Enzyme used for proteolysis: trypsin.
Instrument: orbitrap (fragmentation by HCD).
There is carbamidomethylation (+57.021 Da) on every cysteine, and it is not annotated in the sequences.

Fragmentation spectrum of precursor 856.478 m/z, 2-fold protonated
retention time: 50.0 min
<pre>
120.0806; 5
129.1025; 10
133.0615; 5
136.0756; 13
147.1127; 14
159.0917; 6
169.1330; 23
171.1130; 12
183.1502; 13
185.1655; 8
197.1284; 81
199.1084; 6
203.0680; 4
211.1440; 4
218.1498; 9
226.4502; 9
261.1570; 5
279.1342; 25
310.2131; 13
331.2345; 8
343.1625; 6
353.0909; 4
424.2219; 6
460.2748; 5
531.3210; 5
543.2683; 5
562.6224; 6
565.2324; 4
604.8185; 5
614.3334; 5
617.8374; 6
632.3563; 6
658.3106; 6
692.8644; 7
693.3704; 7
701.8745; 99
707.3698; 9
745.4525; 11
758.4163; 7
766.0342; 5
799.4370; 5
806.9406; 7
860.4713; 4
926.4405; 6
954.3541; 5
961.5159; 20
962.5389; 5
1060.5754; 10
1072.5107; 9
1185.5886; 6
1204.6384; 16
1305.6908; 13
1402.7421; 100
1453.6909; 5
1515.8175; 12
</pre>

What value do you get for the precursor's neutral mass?
Take the m/z, subtract 1.00728, multiply what remains by 2, and you get 1710.941 Da.

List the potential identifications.
VPIPTGSVTDLTAELAK - 99%

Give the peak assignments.
147.1127 y1
218.1498 y2
331.2345 y3
460.2748 y4
531.3210 y5
632.3563 y6
745.4525 y7
860.4713 y8
961.5159 y9
1060.5754 y10
1204.6384 y12
1305.6908 y13
1402.7421 y14
701.8745 y14^2
1515.8175 y15
758.4163 y15^2
806.9406 y16^2
197.1284 b2
310.2131 b3
129.1025 y1-H2O
692.8644 y14-H2O^2
693.3704 y14-NH3^2
169.1330 a2
171.1130 int PT-CO
183.1502 int PI-CO
199.1084 int PT
211.1440 int PI
343.1625 int PTGS